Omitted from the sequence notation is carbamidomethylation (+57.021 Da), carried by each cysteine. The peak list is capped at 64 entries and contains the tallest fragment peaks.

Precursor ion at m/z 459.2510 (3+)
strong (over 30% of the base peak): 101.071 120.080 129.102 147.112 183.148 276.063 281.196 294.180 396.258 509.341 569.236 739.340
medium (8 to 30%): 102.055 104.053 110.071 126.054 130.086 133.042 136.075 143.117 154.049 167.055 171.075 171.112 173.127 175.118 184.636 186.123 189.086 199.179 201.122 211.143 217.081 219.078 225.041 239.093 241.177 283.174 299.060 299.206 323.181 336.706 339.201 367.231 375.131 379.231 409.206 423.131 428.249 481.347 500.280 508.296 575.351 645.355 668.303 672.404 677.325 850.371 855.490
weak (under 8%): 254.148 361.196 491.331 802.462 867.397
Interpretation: GKLPIQAVCDFK (secure)
Theoretical neutral mass: 1374.7330 Da | Precursor mass error: -1.3 ppm | Backbone bonds with an ion: 10 of 11 | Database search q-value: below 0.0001 | From protein: Plectin b (LOC115567390, A0A671WSJ2) | Organism: Sparus aurata | Neutral mass: 1374.731 Da
Explained peaks: 101.071 imm Q | 120.080 imm F | 129.102 y1-H2O | 130.086 y1-NH3 | 133.042 imm C(cam) | 147.112 y1 | 186.123 b2 | 281.196 b3-H2O | 294.180 y2 | 299.206 b3 | 339.201 PIQ internal | 375.131 VCD internal | 379.231 b4-NH3 | 396.258 b4 | 409.206 y3 | 423.131 CDF internal | 481.347 a5 | 491.331 b5-H2O | 509.341 b5 | 569.236 y4 | 668.303 y5 | 739.340 y6 | 850.371 y7-NH3 | 867.397 y7

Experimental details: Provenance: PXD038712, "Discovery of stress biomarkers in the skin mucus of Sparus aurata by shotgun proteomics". The material is from Sparus aurata. Enzyme used for proteolysis: trypsin. Spectrometer: Q Exactive.